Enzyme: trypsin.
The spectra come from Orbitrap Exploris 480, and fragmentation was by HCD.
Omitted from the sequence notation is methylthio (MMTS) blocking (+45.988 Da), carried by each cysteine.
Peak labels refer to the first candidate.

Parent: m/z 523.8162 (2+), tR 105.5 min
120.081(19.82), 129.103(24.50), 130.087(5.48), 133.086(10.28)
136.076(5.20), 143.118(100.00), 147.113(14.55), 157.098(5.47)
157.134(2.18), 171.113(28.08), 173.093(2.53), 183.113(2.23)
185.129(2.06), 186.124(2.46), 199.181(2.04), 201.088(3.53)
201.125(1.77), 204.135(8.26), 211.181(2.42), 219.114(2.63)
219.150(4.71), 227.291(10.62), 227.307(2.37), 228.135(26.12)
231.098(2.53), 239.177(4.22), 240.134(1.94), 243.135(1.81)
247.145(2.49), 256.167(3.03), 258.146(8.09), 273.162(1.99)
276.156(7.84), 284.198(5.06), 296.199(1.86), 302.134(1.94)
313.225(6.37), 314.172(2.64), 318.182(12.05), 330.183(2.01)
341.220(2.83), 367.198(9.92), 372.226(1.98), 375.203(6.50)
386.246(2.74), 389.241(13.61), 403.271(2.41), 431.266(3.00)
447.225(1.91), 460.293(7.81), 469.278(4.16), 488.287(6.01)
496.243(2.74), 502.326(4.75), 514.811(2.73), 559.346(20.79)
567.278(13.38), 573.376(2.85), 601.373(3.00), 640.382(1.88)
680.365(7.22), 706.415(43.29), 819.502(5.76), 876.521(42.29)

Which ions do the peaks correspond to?
y1 (147.113), y2 (276.156), y3 (389.241), y4 (502.326), y5 (559.346), y6 (706.415), y7 (819.502), y8 (876.521), b2 (171.113), b3 (228.135), b4 (341.220), b5 (488.287), y1-H2O (129.103), y1-NH3 (130.087), y2-H2O (258.146), b7-H2O (640.382), a2 (143.118), a4 (313.225), a5 (460.293), parent-H2O++ (514.811), int. LE (243.135), int. LGL (284.198), int. GLF (318.182), int. GLFG (375.203), int. LGLF (431.266), immonium F (120.081)

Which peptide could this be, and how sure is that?
  GLGLFGLLEK (prob. 99%)

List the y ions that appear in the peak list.
y1, y2, y3, y4, y5, y6, y7 and y8.

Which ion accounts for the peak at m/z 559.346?
You are looking at y5 at m/z 559.346, which corresponds to the last 5 residues (GLLEK), charge 1+.

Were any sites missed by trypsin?
The peptide contains none.

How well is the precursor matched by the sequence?
Since the calculated m/z is 523.8159, the error works out to +0.6 ppm.